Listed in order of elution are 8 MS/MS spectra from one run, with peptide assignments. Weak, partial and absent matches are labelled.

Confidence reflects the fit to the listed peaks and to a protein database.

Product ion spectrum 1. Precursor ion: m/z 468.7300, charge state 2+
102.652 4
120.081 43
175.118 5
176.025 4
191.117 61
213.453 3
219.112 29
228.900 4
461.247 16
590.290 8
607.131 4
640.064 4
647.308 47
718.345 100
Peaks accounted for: 120.081 immonium F | 175.118 y(1) | 191.117 a(2) | 219.112 b(2) | 461.247 y(4) | 590.290 y(5) | 647.308 y(6) | 718.345 y(7)
Suggested sequence: AFAGESQAR [almost certain, 99%]
Mods: none
Elemental formula: C39H61N13O14
Precursor mass error: -0.7 ppm

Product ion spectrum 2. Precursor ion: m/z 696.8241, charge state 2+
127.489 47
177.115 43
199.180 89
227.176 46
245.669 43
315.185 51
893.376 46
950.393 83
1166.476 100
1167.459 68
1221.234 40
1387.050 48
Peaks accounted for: 199.180 a(2) | 227.176 b(2) | 893.376 y(8) | 950.393 y(9) | 1166.476 y(11)
Suggested sequence: ILSEGEMADNASR [highly likely, 90%]
Mods: none
Elemental formula: C55H93N17O23S
Precursor mass error: -1.0 ppm

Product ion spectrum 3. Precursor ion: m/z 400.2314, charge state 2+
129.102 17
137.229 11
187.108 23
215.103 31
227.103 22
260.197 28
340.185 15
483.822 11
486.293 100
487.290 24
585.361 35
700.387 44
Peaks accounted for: 129.102 y(1)-H2O | 187.108 a(2) | 215.103 b(2) | 227.103 internal-PE | 260.197 y(2) | 340.185 internal-PEL | 486.293 y(4) | 585.361 y(5) | 700.387 y(6)
Suggested sequence: VDVPELK [almost certain, 99%]
Mods: none
Elemental formula: C36H62N8O12
Precursor mass error: -0.6 ppm

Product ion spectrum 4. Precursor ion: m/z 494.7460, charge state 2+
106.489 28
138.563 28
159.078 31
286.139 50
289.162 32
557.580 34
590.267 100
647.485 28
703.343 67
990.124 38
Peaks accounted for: 286.139 b(3) | 289.162 y(2) | 590.267 y(4) | 703.343 y(5)
Suggested sequence: GDILWDNR [highly likely, 90%]
Mods: none
Elemental formula: C43H65N13O14
Precursor mass error: +0.1 ppm

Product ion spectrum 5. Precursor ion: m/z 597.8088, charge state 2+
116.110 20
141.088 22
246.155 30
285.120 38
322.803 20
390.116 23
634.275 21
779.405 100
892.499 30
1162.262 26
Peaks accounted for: 246.155 y(2) | 285.120 b(3)-H2O | 779.405 y(7) | 892.499 y(8)
Suggested sequence: NSTIGTFLDAR [highly likely, 90%]
Mods: none
Elemental formula: C51H83N15O18
Precursor mass error: -0.8 ppm

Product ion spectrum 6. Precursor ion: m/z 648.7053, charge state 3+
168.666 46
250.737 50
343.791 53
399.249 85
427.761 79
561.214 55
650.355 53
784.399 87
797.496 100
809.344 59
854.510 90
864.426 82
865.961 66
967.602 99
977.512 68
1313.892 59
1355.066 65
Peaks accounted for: 399.249 y(7)^2 | 427.761 y(8)^2 | 797.496 y(7) | 854.510 y(8) | 864.426 b(9) | 967.602 y(9) | 977.512 b(10)
Suggested sequence: EAHAAGVDLILGPGLNIKR [about even, 60%]; else something else [about even, 40%]

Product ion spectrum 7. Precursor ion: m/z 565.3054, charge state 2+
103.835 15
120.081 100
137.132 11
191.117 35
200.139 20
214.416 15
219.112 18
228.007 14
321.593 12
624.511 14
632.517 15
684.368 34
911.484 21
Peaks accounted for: 120.081 immonium F | 191.117 a(2) | 219.112 b(2) | 684.368 y(5) | 911.484 y(7)
Suggested sequence: FANIFYLNK [highly likely, 90%]
Mods: none
Elemental formula: C56H80N12O13
Precursor mass error: -0.5 ppm

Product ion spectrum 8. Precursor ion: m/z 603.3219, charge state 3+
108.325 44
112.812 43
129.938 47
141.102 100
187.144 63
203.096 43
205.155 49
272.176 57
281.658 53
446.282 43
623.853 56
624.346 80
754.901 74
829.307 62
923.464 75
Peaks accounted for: 272.176 y(2) | 623.853 y(11)^2 | 754.901 y(13)^2 | 923.464 y(8)
Suggested sequence: LWFDPLLKEAGHEPR [highly likely, 90%]
Mods: none
Elemental formula: C85H126N22O22
Precursor mass error: +1.2 ppm

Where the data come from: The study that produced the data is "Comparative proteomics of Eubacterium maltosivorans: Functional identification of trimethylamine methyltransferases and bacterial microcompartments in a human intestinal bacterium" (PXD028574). Sample from Eubacterium maltosivorans. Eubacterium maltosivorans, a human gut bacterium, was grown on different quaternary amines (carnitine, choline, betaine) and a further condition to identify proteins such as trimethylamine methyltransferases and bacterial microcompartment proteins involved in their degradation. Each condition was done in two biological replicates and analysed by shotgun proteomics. Protease for the digest: trypsin. Spectra from Orbitrap Exploris 480, fragmentation method HCD.